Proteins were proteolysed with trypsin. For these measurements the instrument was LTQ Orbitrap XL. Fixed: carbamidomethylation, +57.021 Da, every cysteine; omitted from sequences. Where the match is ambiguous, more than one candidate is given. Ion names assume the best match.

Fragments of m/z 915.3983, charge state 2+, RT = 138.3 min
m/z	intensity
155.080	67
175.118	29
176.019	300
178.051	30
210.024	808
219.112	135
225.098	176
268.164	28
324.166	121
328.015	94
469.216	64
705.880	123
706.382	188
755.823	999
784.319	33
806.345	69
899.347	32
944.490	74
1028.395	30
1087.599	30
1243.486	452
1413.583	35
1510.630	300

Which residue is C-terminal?
R = arginine.

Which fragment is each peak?
155.080 int. PG | 175.118 y(1) | 219.112 b(2) | 268.164 int. PGI | 469.216 y(3) | 755.823 y(13)(2+) | 784.319 y(6) | 806.345 y(14)(2+) | 899.347 y(7) | 1028.395 y(8) | 1243.486 y(10) | 1413.583 y(12) | 1510.630 y(13)

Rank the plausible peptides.
FATPGISQEDAEDMYR
Chance of being right: 90%

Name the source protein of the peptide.
Serine/threonine protein kinase (PP_1738, Q88M37), residues 147 to 162.

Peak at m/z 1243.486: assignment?
m/z 1243.486 corresponds to y(10), i.e. the last 10 residues (SQEDAEDMYR), charge 1+.

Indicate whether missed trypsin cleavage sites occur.
The peptide contains none.

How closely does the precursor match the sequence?
The error is -6.4 ppm relative to the theoretical m/z of 915.4042.